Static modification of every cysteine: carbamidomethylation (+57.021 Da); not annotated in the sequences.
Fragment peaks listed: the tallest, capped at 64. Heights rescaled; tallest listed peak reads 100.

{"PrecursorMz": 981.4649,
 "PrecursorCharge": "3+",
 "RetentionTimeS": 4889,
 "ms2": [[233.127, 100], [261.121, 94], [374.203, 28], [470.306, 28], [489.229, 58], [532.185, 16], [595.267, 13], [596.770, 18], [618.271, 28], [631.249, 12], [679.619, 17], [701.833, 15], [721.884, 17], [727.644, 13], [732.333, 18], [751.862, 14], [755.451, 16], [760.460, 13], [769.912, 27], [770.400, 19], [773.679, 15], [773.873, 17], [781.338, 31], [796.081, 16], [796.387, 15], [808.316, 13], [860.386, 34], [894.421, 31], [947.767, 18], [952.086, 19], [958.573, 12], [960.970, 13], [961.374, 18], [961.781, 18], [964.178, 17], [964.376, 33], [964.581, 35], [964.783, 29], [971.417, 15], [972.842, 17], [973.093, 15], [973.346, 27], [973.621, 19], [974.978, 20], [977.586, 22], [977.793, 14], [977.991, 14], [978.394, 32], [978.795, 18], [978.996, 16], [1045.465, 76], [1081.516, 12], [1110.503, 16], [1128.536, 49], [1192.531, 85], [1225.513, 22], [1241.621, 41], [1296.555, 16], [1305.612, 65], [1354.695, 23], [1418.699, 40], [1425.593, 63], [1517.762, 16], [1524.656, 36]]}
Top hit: PYLDEYLTDDAEVIIFGQGAHM(+15.99)ETAK
Conf.: 0.98
Chemical formula: C131H196N30O45S
Precursor mass error: +1.3 ppm
Backbone bonds with an ion: 17 of 25
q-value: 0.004
Neutral mass: 2941.373 Da
Order not shown by the fragments: P1-Y2, T8-D9, G17-Q18, G19-A20, M22-K26
Fragment assignments:
m/z 595.267: y(5)
m/z 732.333: y(6)
m/z 860.386: y(8)
m/z 1045.465: y(10)
m/z 1192.531: y(11)
m/z 596.770: y(11)++
m/z 1305.612: y(12)
m/z 1418.699: y(13)
m/z 1517.762: y(14)
m/z 1081.516: y(20)++
m/z 261.121: b(2)
m/z 374.203: b(3)
m/z 489.229: b(4)
m/z 618.271: b(5)
m/z 781.338: b(6)
m/z 894.421: b(7)
m/z 1110.503: b(9)
m/z 1225.513: b(10)
m/z 1296.555: b(11)
m/z 1425.593: b(12)
m/z 1524.656: b(13)
m/z 796.387: y(8)-CH4SO
m/z 971.417: y(9)-NH3
m/z 1128.536: y(11)-CH4SO
m/z 1241.621: y(12)-CH4SO
m/z 1354.695: y(13)-CH4SO
m/z 233.127: a(2)

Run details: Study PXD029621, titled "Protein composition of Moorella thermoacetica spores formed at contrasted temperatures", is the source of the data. Derived from Moorella thermoacetica ATCC 39073. The sample: strain: ATCC 39073; material: spores; treatment: sporulation at 55 °C; medium: meat liver agar; extract: total spore protein extract. Peptides were generated by digestion with trypsin. Peptides were fragmented with HCD and the spectra were recorded on Exactive Plus.